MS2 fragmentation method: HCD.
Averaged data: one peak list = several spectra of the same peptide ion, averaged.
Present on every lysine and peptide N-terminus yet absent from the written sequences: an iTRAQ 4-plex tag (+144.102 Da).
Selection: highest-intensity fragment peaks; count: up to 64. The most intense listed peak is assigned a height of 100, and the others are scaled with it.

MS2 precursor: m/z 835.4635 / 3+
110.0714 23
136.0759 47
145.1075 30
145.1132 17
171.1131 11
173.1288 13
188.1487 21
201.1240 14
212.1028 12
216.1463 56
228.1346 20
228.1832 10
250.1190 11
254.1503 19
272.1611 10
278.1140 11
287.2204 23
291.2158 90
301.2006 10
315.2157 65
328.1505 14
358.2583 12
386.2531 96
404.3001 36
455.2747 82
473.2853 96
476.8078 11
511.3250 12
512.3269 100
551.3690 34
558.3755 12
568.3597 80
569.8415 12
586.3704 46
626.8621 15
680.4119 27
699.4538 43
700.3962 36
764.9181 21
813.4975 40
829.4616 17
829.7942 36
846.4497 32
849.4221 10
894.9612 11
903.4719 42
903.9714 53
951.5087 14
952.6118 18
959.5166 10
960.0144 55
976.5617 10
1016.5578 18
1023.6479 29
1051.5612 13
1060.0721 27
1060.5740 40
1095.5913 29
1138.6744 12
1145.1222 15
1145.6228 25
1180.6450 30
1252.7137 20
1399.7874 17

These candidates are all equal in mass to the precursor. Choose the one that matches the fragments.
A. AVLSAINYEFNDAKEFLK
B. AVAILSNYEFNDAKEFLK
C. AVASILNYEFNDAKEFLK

AVASILNYEFNDAKEFLK (C). b and y ions that find a matching peak: 26 for A, 26 for B and 29 for C.

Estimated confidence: 99%
Peak annotations:
- 512.3269: y6 2+
- 386.2531: b3
- 473.2853: b4
- 291.2158: y1
- 455.2747: b4-H2O
- 568.3597: b5-H2O
- 315.2157: b2
- 216.1463: b1
- 960.0144: y13 2+
- 903.9714: y12 2+ M+1
- 136.0759: immonium Y
- 586.3704: b5
- 699.4538: b6
- 903.4719: y12 2+
- 813.4975: b7
- 1060.5740: y15 2+ M+1
- 404.3001: y2
- 700.3962: y9 2+
- 829.7942: parent-NH3 3+
- 551.3690: y3
- 846.4497: y11 2+
- 145.1075: cleaved tag
- 1095.5913: y16 2+
- 1023.6479: y6
- 1060.0721: y15 2+
- 680.4119: y4
- 1145.6228: y17 2+ M+1
- 287.2204: a2
- 764.9181: y10 2+
- 228.1346: int LN
- 254.1503: int ASI-H2O
- 1016.5578: y14 2+
- 952.6118: y5
- 829.4616: parent-H2O 3+
- 1399.7874: y9
- 1145.1222: y17 2+
- 626.8621: y8 2+
- 951.5087: y13-NH3 2+
- 201.1240: int SI
- 1051.5612: y15-NH3 2+
- 173.1288: int SI-CO
- 558.3755: a5
- 569.8415: y7 2+
- 1138.6744: y7
- 358.2583: a3
- 476.8078: y5 2+
- 171.1131: int VA
- 894.9612: y12-NH3 2+
- 250.1190: int NY-CO
- 278.1140: int NY
- 976.5617: b8
- 272.1611: int ASI